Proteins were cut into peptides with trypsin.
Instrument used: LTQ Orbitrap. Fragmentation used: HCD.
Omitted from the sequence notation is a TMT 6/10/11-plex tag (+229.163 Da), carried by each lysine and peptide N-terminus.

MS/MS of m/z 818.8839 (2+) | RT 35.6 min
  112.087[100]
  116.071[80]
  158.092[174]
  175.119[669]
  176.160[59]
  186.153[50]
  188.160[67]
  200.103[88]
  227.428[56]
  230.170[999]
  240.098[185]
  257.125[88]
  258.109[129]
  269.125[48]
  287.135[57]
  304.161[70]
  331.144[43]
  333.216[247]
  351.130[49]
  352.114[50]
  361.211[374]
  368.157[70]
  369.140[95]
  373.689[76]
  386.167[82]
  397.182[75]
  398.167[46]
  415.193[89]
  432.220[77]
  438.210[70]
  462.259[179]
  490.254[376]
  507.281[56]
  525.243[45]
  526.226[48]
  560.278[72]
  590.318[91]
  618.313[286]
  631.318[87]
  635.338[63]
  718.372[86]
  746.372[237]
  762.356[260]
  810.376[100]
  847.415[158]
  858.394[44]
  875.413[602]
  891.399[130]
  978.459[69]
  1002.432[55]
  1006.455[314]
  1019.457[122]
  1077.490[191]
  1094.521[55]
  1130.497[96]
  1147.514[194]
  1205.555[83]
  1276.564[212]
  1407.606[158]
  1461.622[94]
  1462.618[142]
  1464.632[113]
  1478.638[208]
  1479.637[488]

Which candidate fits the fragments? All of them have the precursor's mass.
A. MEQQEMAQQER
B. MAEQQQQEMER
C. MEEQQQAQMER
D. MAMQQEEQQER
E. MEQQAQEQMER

Selected: A, MEQQEMAQQER. A count of matched b and y ions gives 18 for A, 4 for B, 8 for C, 8 for D and 10 for E.

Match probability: 99%
Fragment matches:
112.087,R-NH3 immonium
158.092,y1-NH3+
175.119,y1+
200.103,int(AQ)
230.170,cleaved tag
240.098,int(EQ-H2O)
257.125,int(QQ)
258.109,int(EQ)
287.135,y2-NH3+
304.161,y2+
331.144,int(MAQ)
333.216,a1+
361.211,b1+
368.157,int(EQQ-H2O)
386.167,int(EQQ)
415.193,y3-NH3+
432.220,y3+
462.259,a2+
490.254,b2+
560.278,y4+
590.318,a3+
618.313,b3+
631.318,y5+
718.372,a4+
746.372,b4+
762.356,y6+
810.376,p-NH3++
847.415,a5+
858.394,b5-NH3+
875.413,b5+
891.399,y7+
978.459,a6+
1002.432,y8-NH3+
1006.455,b6+
1019.457,y8+
1077.490,b7+
1130.497,y9-NH3+
1147.514,y9+
1205.555,b8+
1276.564,y10+